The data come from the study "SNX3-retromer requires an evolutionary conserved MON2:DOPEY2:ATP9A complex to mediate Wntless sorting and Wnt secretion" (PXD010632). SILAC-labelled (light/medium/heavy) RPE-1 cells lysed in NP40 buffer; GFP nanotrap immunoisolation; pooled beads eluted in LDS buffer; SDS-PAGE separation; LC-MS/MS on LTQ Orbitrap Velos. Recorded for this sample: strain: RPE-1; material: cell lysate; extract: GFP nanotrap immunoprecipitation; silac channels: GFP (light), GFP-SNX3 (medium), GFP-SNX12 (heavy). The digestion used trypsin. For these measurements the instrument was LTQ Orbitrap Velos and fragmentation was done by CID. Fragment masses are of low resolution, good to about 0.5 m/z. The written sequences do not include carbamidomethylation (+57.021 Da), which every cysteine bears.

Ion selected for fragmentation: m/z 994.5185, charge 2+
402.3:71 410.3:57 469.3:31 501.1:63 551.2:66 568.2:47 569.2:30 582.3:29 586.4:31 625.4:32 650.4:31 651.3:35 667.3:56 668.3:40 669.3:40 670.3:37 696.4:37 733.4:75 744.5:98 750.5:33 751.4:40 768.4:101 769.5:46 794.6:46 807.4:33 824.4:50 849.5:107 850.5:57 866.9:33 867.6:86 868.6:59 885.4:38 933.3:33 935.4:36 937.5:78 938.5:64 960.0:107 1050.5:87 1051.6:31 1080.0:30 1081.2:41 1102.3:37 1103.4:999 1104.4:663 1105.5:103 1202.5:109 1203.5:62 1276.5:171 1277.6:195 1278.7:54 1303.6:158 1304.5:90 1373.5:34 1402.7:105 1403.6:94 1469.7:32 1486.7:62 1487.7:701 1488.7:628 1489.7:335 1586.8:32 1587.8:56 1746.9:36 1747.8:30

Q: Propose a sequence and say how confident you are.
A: {"LQCVPNPELLQTEDSLK(+4.03)": 0.99}

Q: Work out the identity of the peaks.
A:
1487.7: y13
1488.7: y13 isotope
1276.5: y11
744.5: y13^2+
1050.5: y9
937.5: y8
402.3: b3
501.1: b4
824.4: y7
696.4: y6
1746.9: y15
807.4: y7-NH3
1469.7: y13-H2O
1586.8: y14
469.3: y8^2+
1747.8: y15 isotope

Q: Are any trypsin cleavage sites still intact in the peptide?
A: No missed cleavages.